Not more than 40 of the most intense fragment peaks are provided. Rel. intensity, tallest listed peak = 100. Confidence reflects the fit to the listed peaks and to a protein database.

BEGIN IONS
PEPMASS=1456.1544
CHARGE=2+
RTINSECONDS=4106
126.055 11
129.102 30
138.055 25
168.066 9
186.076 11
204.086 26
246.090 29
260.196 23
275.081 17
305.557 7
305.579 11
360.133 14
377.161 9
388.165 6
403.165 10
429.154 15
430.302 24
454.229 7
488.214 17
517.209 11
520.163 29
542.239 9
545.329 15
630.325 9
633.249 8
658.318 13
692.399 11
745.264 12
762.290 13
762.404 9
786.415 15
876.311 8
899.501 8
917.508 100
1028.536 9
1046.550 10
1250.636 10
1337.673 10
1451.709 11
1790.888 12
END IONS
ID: NMNC[Carbamidomethyl]IEMGGNPLENSGFEPGAFDGLKL (confidence 99%)
Elemental formula: C124H191N33O42S3; Calculated monoisotopic mass: 2910.2987 Da; Precursor mass error: -1.5 ppm; Matched intensity: 67%; Bonds covered: 15 of 26; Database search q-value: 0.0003; Protein match: Biglycan (Bgn, P28653); Location: 185-211; Taxon: Mus musculus; Neutral mass: 2910.294 Da; Residues the ladder does not order: N1-M2, M7-N10, P11-E13, G16-F17, P19-A21, G24-L25, K26-L27
Annotated peaks: 260.196 [y2], 430.302 [y4], 545.329 [y5], 692.399 [y6], 917.508 [y9], 1046.550 [y10], 1250.636 [y12], 1337.673 [y13], 1451.709 [y14], 1790.888 [y17], 246.090 [b2], 360.133 [b3], 520.163 [b4], 633.249 [b5], 762.290 [b6], 899.501 [y9-18], 1028.536 [y10-18], 745.264 [b6-17], 876.311 [b7-17], 275.081 [int. NC[Carbamidomethyl]], 388.165 [int. NC[Carbamidomethyl]I], 403.165 [int. C[Carbamidomethyl]IE], 454.229 [int. NPLE], 488.214 [int. PGAFD], 517.209 [int. NC[Carbamidomethyl]IE]

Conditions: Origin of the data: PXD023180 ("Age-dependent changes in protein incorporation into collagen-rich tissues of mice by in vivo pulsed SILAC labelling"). The sample is from Mus musculus. Conditions of this sample: treatment: pulsed SILAC heavy lysine diet. The proteins had been digested by trypsin. MS/MS fragmentation: HCD.